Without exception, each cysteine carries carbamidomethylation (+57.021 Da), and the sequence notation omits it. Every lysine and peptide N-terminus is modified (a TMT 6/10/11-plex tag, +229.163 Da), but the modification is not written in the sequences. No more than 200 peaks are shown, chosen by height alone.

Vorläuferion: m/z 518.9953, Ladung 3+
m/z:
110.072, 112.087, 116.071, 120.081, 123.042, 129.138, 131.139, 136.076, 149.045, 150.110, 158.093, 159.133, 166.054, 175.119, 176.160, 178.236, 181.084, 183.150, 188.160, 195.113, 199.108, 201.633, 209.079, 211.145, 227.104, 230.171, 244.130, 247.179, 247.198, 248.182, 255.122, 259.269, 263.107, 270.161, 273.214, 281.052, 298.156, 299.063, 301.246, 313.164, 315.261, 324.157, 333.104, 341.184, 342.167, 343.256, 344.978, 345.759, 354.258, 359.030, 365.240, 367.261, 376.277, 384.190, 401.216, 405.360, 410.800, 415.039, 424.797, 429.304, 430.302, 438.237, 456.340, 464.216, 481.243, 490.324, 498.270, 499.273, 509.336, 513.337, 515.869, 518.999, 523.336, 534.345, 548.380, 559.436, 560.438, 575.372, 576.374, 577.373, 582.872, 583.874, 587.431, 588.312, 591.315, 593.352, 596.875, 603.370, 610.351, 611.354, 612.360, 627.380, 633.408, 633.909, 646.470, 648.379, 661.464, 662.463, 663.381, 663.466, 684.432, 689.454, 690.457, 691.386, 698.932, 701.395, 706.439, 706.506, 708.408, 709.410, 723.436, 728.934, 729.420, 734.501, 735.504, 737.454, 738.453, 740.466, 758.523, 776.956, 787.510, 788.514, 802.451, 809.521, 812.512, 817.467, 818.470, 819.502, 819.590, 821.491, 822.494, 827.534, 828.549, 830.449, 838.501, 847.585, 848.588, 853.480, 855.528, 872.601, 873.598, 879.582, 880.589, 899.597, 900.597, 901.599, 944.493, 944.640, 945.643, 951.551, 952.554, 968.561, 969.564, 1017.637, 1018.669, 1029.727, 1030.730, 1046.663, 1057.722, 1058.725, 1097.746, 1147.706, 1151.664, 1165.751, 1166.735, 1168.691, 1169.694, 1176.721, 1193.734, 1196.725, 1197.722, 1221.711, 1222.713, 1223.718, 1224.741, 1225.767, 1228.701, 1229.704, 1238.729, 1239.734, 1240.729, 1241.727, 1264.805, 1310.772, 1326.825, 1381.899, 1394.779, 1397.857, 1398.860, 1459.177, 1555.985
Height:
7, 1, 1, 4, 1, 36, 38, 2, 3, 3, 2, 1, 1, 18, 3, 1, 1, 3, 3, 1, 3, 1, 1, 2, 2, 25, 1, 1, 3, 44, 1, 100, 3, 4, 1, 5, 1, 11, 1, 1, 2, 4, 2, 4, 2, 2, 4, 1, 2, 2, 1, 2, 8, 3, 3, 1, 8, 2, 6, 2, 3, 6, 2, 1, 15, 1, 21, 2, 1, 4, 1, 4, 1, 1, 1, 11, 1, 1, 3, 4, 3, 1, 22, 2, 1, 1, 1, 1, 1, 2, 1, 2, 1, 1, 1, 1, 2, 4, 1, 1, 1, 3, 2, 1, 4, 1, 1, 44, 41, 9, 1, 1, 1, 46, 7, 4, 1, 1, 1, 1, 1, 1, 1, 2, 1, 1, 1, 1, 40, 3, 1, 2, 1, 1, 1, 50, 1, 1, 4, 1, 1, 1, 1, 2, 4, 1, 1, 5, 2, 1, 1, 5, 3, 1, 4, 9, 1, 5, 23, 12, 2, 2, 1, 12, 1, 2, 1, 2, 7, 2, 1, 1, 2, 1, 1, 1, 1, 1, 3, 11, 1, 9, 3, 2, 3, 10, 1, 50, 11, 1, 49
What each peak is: 175.119 y1, 401.216 y3, 498.270 y4, 611.354 y5, 708.408 y6, 821.491 y7, 968.561 y8, 587.431 b1, 734.501 b2, 847.585 b3, 944.640 b4, 1057.722 b5, 158.093 y1-17, 384.190 y3-17, 481.243 y4-17, 691.386 y6-17, 559.436 a1, 706.506 a2, 819.590 a3, 1029.727 a5, 518.999 prec^3+, 183.150 int(IP-28), 195.113 int(PP), 199.108 int(PE-28), 211.145 int(IP), 227.104 int(PE), 324.157 int(PPE), 112.087 immonium R-17, 120.081 immonium F, 230.171 cleaved tag, 129.138 tag reporter, 131.139 tag reporter, 499.273 y4 M+1, 560.438 a1 M+1, 612.360 y5 M+1, 709.410 y6 M+1, 735.504 b2 M+1, 822.494 y7 M+1, 848.588 b3 M+1, 945.643 b4 M+1, 969.564 y8 M+1, 1030.730 a5 M+1, 1058.725 b5 M+1
Best match: KFIPLPPER
Chance of being right: 99%
Calculated mass: 1553.9699 Da | Error: -3.8 ppm | Share of listed intensity explained: 49% | Bonds covered: 7 of 8 | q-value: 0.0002 | Protein match: UvrABC system protein A (uvrA, O34863) | Location: 596-604 | Organism: Bacillus subtilis

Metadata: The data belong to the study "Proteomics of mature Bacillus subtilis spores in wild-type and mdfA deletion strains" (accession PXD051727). Species sampled: Bacillus subtilis PY79. Sample conditions: strain: PY79; material: mature spores; extract: high pH reversed-phase peptide fraction; fraction: 8. Digestion protease: trypsin. The mass spectrometer used for acquisition was Orbitrap Fusion.